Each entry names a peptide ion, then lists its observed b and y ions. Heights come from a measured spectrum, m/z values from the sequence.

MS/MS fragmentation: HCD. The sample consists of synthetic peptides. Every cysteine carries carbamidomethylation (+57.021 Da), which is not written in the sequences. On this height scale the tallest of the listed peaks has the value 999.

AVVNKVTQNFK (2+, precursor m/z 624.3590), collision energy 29
```
147.113 (285) y1+
171.113 (714) b2+
270.181 (190) b3+
294.181 (190) y2+
384.224 (95) b4+
408.224 (190) y3+
432.751 (95) y7++
489.772 (333) y8++
536.283 (95) y4+
539.306 (904) y9++
588.840 (190) y10++
611.388 (238) b6+
637.330 (714) y5+
712.435 (48) b7+
736.399 (999) y6+
864.494 (428) y7+
978.537 (809) y8+
1077.605 (619) y9+
1101.605 (95) b10+
```

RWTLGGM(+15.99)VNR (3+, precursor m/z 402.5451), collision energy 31
```
175.119 (340) y1+
268.136 (50) y4++
289.162 (330) y2+
307.674 (20) b5++
336.185 (10) b6++
343.188 (150) b2+
388.230 (699) y3+
444.235 (999) b3+
535.266 (110) y4+
557.319 (150) b4+
592.287 (100) y5+
614.341 (190) b5+
649.309 (370) y6+
671.362 (519) b6+
818.398 (20) b7+
```

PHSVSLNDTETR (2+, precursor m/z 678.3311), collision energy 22
```
235.119 (949) b2+
276.167 (110) y2+
322.151 (90) b3+
421.219 (100) b4+
506.257 (110) y4+
508.251 (40) b5+
629.805 (500) y11++
735.327 (100) y6+
848.411 (100) y7+
850.405 (100) b8+
935.443 (330) y8+
1034.511 (150) y9+
1080.496 (100) b10+
1121.543 (999) y10+
1258.602 (30) y11+
```

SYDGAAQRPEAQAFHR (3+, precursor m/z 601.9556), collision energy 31
```
175.119 (40) y1+
251.103 (90) b2+
366.130 (30) b3+
530.283 (10) y4+
556.291 (40) y9++
620.321 (70) y10++
655.839 (200) y11++
691.358 (90) y12++
719.869 (400) y13++
729.379 (20) y6+
777.382 (999) y14++
858.914 (20) y15++
955.474 (40) y8+
```

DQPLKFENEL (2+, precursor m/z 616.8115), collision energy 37
```
132.102 (320) y1+
244.093 (999) b2+
261.145 (20) y2+
341.146 (70) b3+
365.200 (20) b6++
375.187 (40) y3+
429.721 (70) b7++
454.230 (40) b4+
582.325 (20) b5+
651.298 (40) y5+
729.393 (210) b6+
779.393 (290) y6+
858.436 (330) b7+
892.477 (110) y7+
989.530 (310) y8+
```

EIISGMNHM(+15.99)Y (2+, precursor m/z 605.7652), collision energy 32
```
182.081 (20) y1+
243.134 (719) b2+
329.117 (90) y2+
356.133 (10) y5++
356.218 (50) b3+
428.160 (50) y7++
443.250 (20) b4+
466.175 (320) y3+
484.702 (30) y8++
580.218 (170) y4+
711.259 (90) y5+
768.280 (450) y6+
855.312 (999) y7+
968.396 (400) y8+
```

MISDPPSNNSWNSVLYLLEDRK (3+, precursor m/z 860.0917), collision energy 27
```
245.132 (170) b2+
303.214 (40) y2+
332.164 (40) b3+
418.241 (20) y3+
447.191 (90) b4+
468.761 (20) y7++
525.303 (10) y8++
544.244 (10) b5+
547.283 (40) y4+
660.367 (50) y5+
773.452 (50) y6+
868.952 (10) y14++
925.973 (20) y15++
936.515 (70) y7+
969.489 (20) y16++
1018.016 (160) y17++
1049.599 (60) y8+
1066.542 (999) y18++
1124.056 (20) y19++
1167.572 (120) y20++
1235.699 (10) y10+
1349.742 (20) y11+
```

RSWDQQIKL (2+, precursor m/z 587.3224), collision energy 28
```
260.197 (360) y2+
337.156 (90) b5++
373.281 (60) y3+
401.186 (130) b6++
430.220 (30) b3+
457.728 (20) b7++
521.775 (20) b8++
545.247 (300) b4+
629.398 (90) y5+
673.305 (130) b5+
801.364 (589) b6+
914.448 (999) b7+
1042.543 (20) b8+
```

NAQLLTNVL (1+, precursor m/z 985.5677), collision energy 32
```
186.087 (90) b2+
231.170 (20) y2+
314.146 (999) b3+
427.230 (709) b4+
446.261 (10) y4+
540.314 (180) b5+
641.362 (100) b6+
755.405 (40) b7+
854.473 (120) b8+
```

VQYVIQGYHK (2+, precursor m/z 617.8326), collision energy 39
```
147.113 (100) y1+
228.134 (999) b2+
284.172 (629) y2+
391.198 (300) b3+
447.235 (120) y3+
504.257 (340) y4+
632.315 (170) y5+
745.399 (380) y6+
844.468 (220) y7+
1007.531 (330) y8+
```

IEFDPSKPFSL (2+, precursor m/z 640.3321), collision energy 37
```
132.102 (110) y1+
219.134 (170) y2+
243.134 (999) b2+
366.202 (50) y3+
388.221 (230) y7++
390.202 (30) b3+
463.255 (639) y4+
505.229 (40) b4+
591.350 (180) y5+
678.382 (120) y6+
775.435 (619) y7+
890.462 (70) y8+
1037.530 (70) y9+
1148.562 (10) b10+
1166.573 (20) y10+
```

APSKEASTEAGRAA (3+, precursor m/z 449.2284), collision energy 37
```
161.092 (60) y2+
169.097 (90) b2+
223.130 (30) y5++
256.129 (20) b3+
257.137 (20) b5++
317.193 (30) y3+
374.215 (480) y4+
445.252 (999) y5+
513.267 (90) b5+
545.778 (30) y11++
574.294 (450) y6+
584.304 (40) b6+
589.294 (30) y12++
637.820 (10) y13++
671.336 (30) b7+
675.342 (140) y7+
762.374 (100) y8+
772.384 (20) b8+
833.411 (130) y9+
962.454 (130) y10+
1090.549 (10) y11+
1177.581 (20) y12+
```

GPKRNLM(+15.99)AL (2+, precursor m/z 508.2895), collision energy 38
```
132.102 (932) y1+
155.081 (533) b2+
203.139 (733) y2+
277.164 (133) b5++
333.706 (533) b6++
350.174 (133) y3+
367.205 (400) y6++
407.224 (466) b7++
439.278 (266) b4+
442.742 (266) b8++
479.779 (67) y8++
553.320 (599) b5+
666.405 (999) b6+
733.403 (333) y6+
813.440 (400) b7+
861.497 (266) y7+
884.477 (133) b8+
```